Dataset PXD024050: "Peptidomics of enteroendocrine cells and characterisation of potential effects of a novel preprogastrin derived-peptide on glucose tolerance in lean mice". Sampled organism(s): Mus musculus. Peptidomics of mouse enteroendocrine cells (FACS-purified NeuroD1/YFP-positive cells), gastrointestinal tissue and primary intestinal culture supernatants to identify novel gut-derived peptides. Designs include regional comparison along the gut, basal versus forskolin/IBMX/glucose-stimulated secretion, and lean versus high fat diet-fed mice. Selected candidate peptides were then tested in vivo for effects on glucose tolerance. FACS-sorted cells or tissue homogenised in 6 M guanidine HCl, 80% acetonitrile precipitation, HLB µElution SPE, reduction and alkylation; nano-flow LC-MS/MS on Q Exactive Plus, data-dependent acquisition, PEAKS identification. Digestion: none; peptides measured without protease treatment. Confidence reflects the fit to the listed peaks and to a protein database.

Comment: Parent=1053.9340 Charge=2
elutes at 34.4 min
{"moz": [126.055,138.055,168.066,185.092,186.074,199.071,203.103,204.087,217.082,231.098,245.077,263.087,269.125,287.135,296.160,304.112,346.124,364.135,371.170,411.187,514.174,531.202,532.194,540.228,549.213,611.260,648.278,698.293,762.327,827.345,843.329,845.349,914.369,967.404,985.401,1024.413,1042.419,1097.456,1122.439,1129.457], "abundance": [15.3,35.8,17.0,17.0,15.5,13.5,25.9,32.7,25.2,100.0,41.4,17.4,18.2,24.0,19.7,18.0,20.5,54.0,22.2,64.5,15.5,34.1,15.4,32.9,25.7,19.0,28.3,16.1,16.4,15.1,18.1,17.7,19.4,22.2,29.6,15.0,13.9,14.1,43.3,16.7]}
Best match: SESPPTDEAAGSGGSEVGQTED
Confidence in the match: very strong, 99%
Modifications: none | Chemical formula: C82H127N23O42 | Calculated mass: 2105.8509 Da | Matched intensity: 77% | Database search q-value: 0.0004 | Neutral mass: 2105.853 Da
Interpreted peaks: 185.09 = int. SP, 199.07 = b2-H2O+, 203.10 = int. TE-CO, 217.08 = b2+, 231.10 = int. TE, 245.08 = y2-H2O+, 263.09 = y2+, 269.13 = int. GQT-H2O, 287.14 = int. GQT, 296.16 = int. PPT, 304.11 = b3+, 346.12 = y3-H2O+, 364.14 = y3+, 411.19 = int. ESPP, 531.20 = y5-H2O+, 532.19 = y5-NH3+, 540.23 = int. PPTDE, 549.21 = y5+, 611.26 = int. PPTDEA, 648.28 = y6+, 843.33 = b8+, 914.37 = b9+, 967.40 = b10-H2O+, 985.40 = b10+, 1024.41 = b11-H2O+, 1042.42 = b11+, 1122.44 = y12+, 1129.46 = b12+